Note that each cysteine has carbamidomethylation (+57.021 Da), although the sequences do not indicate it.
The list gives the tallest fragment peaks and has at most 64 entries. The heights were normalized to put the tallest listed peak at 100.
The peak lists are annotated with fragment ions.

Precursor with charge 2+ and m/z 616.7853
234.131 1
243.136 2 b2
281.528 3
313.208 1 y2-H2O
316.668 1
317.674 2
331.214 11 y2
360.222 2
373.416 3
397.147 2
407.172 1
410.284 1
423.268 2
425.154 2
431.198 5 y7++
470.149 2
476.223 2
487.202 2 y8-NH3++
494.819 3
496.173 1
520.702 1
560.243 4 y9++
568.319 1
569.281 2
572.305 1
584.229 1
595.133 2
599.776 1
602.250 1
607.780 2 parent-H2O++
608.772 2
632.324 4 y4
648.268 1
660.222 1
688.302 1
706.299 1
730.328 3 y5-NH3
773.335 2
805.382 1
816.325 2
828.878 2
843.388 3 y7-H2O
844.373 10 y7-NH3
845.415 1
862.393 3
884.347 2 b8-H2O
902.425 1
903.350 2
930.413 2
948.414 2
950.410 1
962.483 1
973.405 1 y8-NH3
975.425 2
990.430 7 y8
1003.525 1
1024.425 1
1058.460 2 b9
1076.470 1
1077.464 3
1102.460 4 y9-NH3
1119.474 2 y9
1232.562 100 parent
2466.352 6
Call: IEEGGDWDRR
Confidence in the match: very strong
Other possibilities: none found
Modified residues: none | Chemical formula: C51H77N17O19 | Calculated monoisotopic mass: 1231.5582 Da | Error: -1.7 ppm | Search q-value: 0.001 | Observed mass: 1231.556 Da | Stretches of unproven order: G4-D6, W7-D8

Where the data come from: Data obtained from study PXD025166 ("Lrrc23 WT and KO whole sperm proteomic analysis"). Species sampled: Mus musculus. Experimental condition: material: sperm; genotype: wild type; extract: urea lysate, trypsin digest. Digest: trypsin. Instrument | timsTOF Pro.